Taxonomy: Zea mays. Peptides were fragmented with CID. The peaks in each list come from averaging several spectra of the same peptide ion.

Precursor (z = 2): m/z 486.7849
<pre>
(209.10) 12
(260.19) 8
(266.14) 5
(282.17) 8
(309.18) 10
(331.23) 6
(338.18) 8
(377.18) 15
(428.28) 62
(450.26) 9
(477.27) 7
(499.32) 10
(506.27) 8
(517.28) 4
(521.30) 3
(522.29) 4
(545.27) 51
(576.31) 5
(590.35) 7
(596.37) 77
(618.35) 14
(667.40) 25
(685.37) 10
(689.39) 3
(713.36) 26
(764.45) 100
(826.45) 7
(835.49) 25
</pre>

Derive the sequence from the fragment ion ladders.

In neutral form, the 2+ precursor at m/z 486.7849 has a mass of 971.555 Da.

y series, read from the C-terminus, beginning at water plus a proton (19.018):
y2 260.19: +241.17 = a gap (could be K + L/I, in either order)
y3 331.23: +71.04 = A
y4 428.28: +97.05 = P
y5 499.32: +71.04 = A
y6 596.37: +97.05 = P
y7 667.40: +71.03 = A
y8 764.45: +97.05 = P
y9 835.49: +71.04 = A
From the last y ion to the whole peptide (MH+): 137.07 = H

With a proton (1.007) as the starting point, the b ladder from the N-terminus reads:
b2 209.10: +208.09 = a gap (could be A + H, in either order)
b4 377.18: +168.08 = a gap (could be A + P, in either order)
b6 545.27: +168.09 = a gap (could be A + P, in either order)
b8 713.36: +168.09 = a gap (could be A + P, in either order)
b9 826.45: +113.09 = L/I
What is left from the last b ion to MH+ less water: 128.10 = K

For the matched peptide, HAPAPAPAIK, the calculated mass is 971.555 Da. The mass differences alone cannot distinguish L from I.

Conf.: 99%
Peak annotations: {"260.19": "y2", "331.23": "y3", "428.28": "y4", "499.32": "y5", "596.37": "y6", "667.40": "y7", "764.45": "y8", "835.49": "y9", "209.10": "b2", "377.18": "b4", "545.27": "b6", "713.36": "b8", "826.45": "b9", "517.28": "a6", "685.37": "a8", "266.14": "internal-PAP", "282.17": "internal-PAI", "450.26": "internal-PAPAI"}